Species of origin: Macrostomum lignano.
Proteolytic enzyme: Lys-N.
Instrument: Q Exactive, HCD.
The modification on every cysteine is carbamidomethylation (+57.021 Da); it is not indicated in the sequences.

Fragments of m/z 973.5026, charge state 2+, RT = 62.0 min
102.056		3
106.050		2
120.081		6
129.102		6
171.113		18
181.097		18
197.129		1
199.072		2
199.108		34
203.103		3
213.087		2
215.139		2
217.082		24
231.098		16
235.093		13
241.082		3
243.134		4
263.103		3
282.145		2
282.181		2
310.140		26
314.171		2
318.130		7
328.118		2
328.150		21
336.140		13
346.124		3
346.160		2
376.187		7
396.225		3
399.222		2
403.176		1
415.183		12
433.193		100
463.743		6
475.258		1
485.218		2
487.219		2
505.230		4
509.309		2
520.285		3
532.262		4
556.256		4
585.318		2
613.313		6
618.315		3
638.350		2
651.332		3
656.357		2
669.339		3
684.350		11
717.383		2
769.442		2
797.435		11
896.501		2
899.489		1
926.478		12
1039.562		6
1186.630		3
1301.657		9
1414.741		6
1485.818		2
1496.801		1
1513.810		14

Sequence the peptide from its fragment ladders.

From precursor m/z 973.5026 and charge 2+, the neutral mass comes to 1944.991 Da.

y ladder, read from the C-terminal end, beginning with water plus a proton (19.018):
y1 106.050: +87.032 = S
y2 235.093: +129.043 = E
y3 336.140: +101.047 = T
y4 433.193: +97.053 = P
y5 532.262: +99.069 = V
From: last y ion; to: whole peptide (MH+); difference: 1413.74 = a gap (residues unknown)

b ions read from the N-terminal end; the starting point is a proton (1.007):
b? 403.176: +402.169 = a gap (residues unknown)
b? 613.313: +210.137 = a gap that may be L/I + P (this step gives no order)
b? 684.350: +71.037 = A
b? 797.435: +113.085 = L/I
b? 926.478: +129.043 = E
b? 1039.562: +113.084 = L/I
b? 1186.630: +147.068 = F
b? 1301.657: +115.027 = D
b? 1414.741: +113.084 = L/I
b? 1513.810: +99.069 = V

Together the steps give [402.169 Da][210.137 Da]ALELFDLVPTES, with each open stretch written as its mass. Read L as L or I.

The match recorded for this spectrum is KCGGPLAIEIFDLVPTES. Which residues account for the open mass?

KC(+57.02)GG accounts for the 402.169 gap (calc. 402.169).
PL accounts for the 210.137 gap (calc. 210.137).
Total: 1944.987 Da calculated, 1944.991 Da from the precursor.

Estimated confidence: 0.99
Identified fragments: 102.056: E immonium, 106.050: y1, 120.081: F immonium, 171.113: PT-CO internal, 181.097: PT-H2O internal, 197.129: VP internal, 199.108: PT internal, 203.103: TE-CO internal, 213.087: TE-H2O internal, 215.139: IE-CO internal, 217.082: y2-H2O, 231.098: TE internal, 235.093: y2, 243.134: IE internal, 263.103: FD internal, 282.181: PLA internal, 310.140: PTE-H2O internal, 314.171: AIE internal, 318.130: y3-H2O, 328.150: PTE internal, 336.140: y3, 376.187: IFD internal, 403.176: b4, 415.183: y4-H2O, 433.193: y4, 463.743: b9 2+, 475.258: FDLV internal, 505.230: EIFD internal, 520.285: b10 2+, 532.262: y5, 585.318: a6, 613.313: b6, 651.332: b12 2+, 656.357: a7, 684.350: b7, 769.442: a8, 797.435: b8, 926.478: b9, 1039.562: b10, 1186.630: b11, 1301.657: b12, 1414.741: b13, 1485.818: a14, 1513.810: b14